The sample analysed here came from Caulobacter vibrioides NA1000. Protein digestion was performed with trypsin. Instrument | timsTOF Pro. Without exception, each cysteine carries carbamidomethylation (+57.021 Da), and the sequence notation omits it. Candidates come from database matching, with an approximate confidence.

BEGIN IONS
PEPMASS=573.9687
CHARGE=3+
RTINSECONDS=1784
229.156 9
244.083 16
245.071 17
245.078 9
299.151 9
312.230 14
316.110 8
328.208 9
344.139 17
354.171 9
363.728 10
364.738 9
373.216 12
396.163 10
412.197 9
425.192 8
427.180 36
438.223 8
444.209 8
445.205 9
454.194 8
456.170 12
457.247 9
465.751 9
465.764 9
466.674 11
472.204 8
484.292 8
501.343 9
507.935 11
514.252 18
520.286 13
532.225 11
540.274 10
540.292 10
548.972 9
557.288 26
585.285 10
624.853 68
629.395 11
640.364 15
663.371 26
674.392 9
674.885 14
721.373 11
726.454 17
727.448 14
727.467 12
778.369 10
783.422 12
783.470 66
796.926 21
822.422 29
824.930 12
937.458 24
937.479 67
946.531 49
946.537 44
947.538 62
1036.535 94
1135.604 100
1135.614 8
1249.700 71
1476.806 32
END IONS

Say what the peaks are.
373.216 is y3, 937.479 is y8, 1036.535 is y9, 1135.614 is y10, 624.853 is y11(2+), 674.392 is y12(2+), 1476.806 is y13, 824.930 is y15(2+), 472.204 is b5, 585.285 is b6, 783.422 is b8, 484.292 is y4-NH3, 454.194 is b5-H2O, 444.209 is a5, 312.230 is internal VLV

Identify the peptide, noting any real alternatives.
AGDEVLVVDSAYKPTR
Match confidence: secure, 99%
Apparently also in the isolation window: AEYGPQQILK [z=2] - 501.343 is y4, 629.395 is y5, 726.454 is y6, 783.470 is y7, 946.537 is y8